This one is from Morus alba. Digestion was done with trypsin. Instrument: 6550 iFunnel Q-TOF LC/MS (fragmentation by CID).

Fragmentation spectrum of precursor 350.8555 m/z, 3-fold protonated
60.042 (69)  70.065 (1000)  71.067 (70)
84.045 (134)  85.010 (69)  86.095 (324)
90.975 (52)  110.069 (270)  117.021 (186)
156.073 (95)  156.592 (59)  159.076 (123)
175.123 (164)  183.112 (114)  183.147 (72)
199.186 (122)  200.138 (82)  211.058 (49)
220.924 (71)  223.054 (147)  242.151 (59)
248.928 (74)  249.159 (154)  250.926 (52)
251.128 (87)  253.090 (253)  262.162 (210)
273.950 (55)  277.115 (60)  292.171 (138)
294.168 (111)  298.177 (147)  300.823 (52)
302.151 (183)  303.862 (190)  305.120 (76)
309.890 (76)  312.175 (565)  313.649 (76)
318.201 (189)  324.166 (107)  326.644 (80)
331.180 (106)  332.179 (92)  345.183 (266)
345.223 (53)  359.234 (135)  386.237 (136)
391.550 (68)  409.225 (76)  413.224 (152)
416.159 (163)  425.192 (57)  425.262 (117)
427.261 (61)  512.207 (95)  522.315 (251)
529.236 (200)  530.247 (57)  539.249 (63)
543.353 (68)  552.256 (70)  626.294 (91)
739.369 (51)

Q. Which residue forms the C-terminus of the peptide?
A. Arginine, written R.

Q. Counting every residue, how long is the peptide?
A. Residues: 8.

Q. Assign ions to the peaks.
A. y2 = 312.175, y2^2+ = 156.592, y3 = 425.262, y4 = 522.315, y5^2+ = 318.201, b2 = 253.090, b3 = 416.159, b4 = 529.236, b5 = 626.294, b5^2+ = 313.649, b6 = 739.369, y2-H2O = 294.168, precursor-NH3^3+ = 345.183, Imm-P = 70.065, Imm-L/I = 86.095, Imm-H = 110.069

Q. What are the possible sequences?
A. DHYLPIHR [high, 95%]

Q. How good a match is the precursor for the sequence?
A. The computed m/z is 350.8542; the error is therefore +3.8 ppm.

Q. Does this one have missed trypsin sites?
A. None were missed.

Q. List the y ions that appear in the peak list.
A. y2, y3, y4 and y5.

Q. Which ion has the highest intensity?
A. The identity of the m/z 70.065 peak is Imm-P: the immonium ion of proline.